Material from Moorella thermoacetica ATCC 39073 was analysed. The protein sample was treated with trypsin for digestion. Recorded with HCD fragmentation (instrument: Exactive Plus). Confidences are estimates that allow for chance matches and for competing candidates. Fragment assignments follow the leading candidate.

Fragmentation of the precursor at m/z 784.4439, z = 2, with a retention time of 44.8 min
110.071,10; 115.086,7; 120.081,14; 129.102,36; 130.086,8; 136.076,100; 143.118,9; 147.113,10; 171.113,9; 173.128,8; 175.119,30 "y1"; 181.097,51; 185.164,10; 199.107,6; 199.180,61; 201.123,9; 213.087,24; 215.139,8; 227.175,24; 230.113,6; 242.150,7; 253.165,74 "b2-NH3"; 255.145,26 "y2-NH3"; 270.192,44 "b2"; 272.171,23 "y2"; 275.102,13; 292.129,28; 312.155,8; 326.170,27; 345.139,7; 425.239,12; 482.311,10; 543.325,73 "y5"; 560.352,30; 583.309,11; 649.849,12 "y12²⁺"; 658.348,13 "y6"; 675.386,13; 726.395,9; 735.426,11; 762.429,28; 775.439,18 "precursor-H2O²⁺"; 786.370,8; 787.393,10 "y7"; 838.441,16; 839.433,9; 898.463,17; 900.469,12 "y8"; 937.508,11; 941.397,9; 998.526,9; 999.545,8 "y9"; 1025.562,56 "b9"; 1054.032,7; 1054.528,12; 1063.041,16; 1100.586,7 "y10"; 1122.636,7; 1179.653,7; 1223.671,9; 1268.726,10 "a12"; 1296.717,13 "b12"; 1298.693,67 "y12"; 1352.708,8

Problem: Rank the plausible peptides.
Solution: LRPTTVLEDATVPR (99%)

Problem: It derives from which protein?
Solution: FAD linked oxidase-like protein (Moth_2308, Q2RG44), residues 334 to 347; number of other genes with the same peptide: 1.